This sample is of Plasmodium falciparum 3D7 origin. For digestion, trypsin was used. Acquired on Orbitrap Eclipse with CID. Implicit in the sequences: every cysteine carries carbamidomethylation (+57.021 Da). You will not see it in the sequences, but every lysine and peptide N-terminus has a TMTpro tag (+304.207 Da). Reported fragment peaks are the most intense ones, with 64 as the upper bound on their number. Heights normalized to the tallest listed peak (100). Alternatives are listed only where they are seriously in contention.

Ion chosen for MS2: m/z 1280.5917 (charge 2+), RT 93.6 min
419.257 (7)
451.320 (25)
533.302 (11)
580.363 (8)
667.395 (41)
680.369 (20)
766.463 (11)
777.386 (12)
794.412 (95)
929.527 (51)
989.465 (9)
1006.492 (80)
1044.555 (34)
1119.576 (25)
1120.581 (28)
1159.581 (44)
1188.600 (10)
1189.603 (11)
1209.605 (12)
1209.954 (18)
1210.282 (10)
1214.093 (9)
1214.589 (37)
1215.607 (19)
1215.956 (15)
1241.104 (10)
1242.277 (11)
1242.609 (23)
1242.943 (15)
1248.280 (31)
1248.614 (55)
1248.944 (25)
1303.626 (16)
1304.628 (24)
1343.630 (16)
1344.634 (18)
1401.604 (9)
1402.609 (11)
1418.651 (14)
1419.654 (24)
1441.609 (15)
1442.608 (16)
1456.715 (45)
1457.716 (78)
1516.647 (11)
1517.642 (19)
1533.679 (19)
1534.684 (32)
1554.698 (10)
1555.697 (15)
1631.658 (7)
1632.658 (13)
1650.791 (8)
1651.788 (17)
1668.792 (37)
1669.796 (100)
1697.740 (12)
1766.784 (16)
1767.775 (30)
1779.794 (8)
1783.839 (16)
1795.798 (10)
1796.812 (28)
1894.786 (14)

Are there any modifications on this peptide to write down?
Yes, modified as follows: phosphorylation on S8.

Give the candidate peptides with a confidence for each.
NNFNPDIS(+79.97)DDDYVSEK
Assignment confidence: very strong

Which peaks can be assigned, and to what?
451.320 (y1) | 580.363 (y2) | 667.395 (y3) | 766.463 (y4) | 929.527 (y5) | 1044.555 (y6) | 1159.581 (y7) | 1441.609 (y9) | 1554.698 (y10) | 1766.784 (y12) | 419.257 (b1) | 533.302 (b2) | 680.369 (b3) | 794.412 (b4) | 1006.492 (b6) | 1119.576 (b7) | 1401.604 (b9) | 1631.658 (b11) | 1343.630 (y9-H3PO4) | 1456.715 (y10-H3PO4) | 1668.792 (y12-H3PO4) | 777.386 (b4-NH3) | 989.465 (b6-NH3) | 1188.600 (b8-H3PO4) | 1303.626 (b9-H3PO4) | 1418.651 (b10-H3PO4) | 1533.679 (b11-H3PO4) | 1795.798 (b13-H3PO4) | 1120.581 (b7 13C) | 1189.603 (b8-H3PO4 13C) | 1304.628 (b9-H3PO4 13C) | 1344.634 (y9-H3PO4 13C) | 1402.609 (b9 13C) | 1419.654 (b10-H3PO4 13C) | 1442.608 (y9 13C) | 1457.716 (y10-H3PO4 13C) | 1534.684 (b11-H3PO4 13C) | 1555.697 (y10 13C) | 1632.658 (b11 13C) | 1767.775 (y12 13C)

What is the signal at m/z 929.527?
What appears at m/z 929.527 is y5, namely the last 5 residues (YVSEK), charge 1+.

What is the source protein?
DUF726-domain-containing protein (PF3D7_1205900, Q8I5Y6), residues 4 to 19.

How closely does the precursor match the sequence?
The calculated m/z comes out at 1280.5904, for an error of +1.0 ppm.

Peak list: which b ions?
b1, b2, b3, b4, b6, b7, b9 and b11.